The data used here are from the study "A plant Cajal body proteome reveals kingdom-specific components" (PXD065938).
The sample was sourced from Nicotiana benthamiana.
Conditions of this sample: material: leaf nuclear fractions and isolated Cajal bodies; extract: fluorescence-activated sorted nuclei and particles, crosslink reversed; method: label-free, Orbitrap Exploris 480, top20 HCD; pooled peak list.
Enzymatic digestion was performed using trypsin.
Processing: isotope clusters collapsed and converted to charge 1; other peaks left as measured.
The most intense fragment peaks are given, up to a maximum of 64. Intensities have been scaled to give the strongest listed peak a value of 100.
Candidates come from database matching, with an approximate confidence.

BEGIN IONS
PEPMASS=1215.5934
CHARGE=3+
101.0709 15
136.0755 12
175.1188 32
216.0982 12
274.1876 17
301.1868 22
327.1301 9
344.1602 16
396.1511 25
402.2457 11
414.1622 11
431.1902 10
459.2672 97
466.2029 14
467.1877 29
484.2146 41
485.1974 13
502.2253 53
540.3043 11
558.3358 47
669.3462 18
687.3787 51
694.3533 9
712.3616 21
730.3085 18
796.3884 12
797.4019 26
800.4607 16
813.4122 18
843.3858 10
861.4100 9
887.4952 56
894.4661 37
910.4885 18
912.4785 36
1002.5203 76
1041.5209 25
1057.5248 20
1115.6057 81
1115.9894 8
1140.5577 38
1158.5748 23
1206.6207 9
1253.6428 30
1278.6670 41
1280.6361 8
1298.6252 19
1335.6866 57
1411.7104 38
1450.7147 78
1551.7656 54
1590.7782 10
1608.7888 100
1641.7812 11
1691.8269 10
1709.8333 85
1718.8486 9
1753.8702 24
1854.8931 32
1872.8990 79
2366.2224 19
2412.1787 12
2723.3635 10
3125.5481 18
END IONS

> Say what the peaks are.
| m/z | ion |
|---|---|
| 101.0709 | a1+ |
| 136.0755 | Imm-Y |
| 175.1188 | y1+ |
| 216.0982 | b2+ |
| 274.1876 | y2+ |
| 327.1301 | b3-NH3+ |
| 344.1602 | b3+ |
| 402.2457 | y3+ |
| 414.1622 | b4-NH3+ |
| 431.1902 | b4+ |
| 459.2672 | y4+ |
| 484.2146 | b5-H2O+ |
| 485.1974 | b5-NH3+ |
| 502.2253 | b5+ |
| 540.3043 | internal PLTVE |
| 558.3358 | y5+ |
| 669.3462 | internal PLTVEE |
| 687.3787 | y6+ |
| 694.3533 | b7-H2O+ |
| 712.3616 | b7+ |
| 796.3884 | b8-NH3+ |
| 800.4607 | y7+ |
| 813.4122 | b8+ |
| 887.4952 | y8+ |
| 894.4661 | b9-H2O+ |
| 912.4785 | b9+ |
| 1002.5203 | y9+ |
| 1041.5209 | b10+ |
| 1115.6057 | y10+ |
| 1278.6670 | y11+ |
| 1298.6252 | b12+ |
| 1335.6866 | y12+ |
| 1411.7104 | b13+ |
| 1450.7147 | y13+ |
| 1551.7656 | y14+ |
| 1590.7782 | y15-H2O+ |
| 1608.7888 | y15+ |
| 1641.7812 | b15-H2O+ |
| 1691.8269 | y16-H2O+ |
| 1709.8333 | y16+ |
| 1854.8931 | y17-H2O+ |
| 1872.8990 | y17+ |
| 3125.5481 | y28-H2O+ |

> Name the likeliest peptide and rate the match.
QSQSAPLTVEEQIM(+15.99)TIYTGTN(+0.98)GYLDSLEVGQVR
Confidence: near certain, 98%
Runners-up: none in contention